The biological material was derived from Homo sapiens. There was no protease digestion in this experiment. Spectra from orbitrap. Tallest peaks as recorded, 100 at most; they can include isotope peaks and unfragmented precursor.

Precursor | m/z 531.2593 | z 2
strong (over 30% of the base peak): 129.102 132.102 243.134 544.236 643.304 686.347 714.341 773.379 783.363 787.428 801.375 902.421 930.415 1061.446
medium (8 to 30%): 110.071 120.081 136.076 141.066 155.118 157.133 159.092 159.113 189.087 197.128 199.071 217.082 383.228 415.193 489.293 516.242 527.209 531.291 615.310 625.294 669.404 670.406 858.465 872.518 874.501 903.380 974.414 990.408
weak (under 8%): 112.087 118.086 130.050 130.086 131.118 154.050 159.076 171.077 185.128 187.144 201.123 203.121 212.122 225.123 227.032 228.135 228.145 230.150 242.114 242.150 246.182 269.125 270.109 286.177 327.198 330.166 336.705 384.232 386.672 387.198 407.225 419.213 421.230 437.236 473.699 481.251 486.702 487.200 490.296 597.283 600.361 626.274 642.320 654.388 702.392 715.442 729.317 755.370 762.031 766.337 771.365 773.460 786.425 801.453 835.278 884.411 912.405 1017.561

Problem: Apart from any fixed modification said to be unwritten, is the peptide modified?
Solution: No, there is none to report.

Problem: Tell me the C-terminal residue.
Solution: Leucine or isoleucine, written L/I.

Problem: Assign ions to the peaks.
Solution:
- 132.102: y1
- 419.213: y4
- 415.193: b3
- 544.236: b4
- 643.304: b5
- 714.341: b6
- 801.375: b7
- 930.415: b8
- 243.134: y2-H2O
- 330.166: y3-H2O
- 269.125: b2-NH3
- 527.209: b4-NH3
- 625.294: b5-H2O
- 626.274: b5-NH3
- 783.363: b7-H2O
- 912.405: b8-H2O
- 387.198: a3
- 516.242: a4
- 615.310: a5
- 686.347: a6
- 773.379: a7
- 902.421: a8
- 487.200: int. EEEV
- 112.087: immonium R-NH3

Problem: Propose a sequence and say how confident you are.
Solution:
* REEEVASEL (confident, 99%)

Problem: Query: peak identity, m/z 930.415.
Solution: mz=930.415; ion=b8; description=the first 8 residues (REEEVASE), charge 1+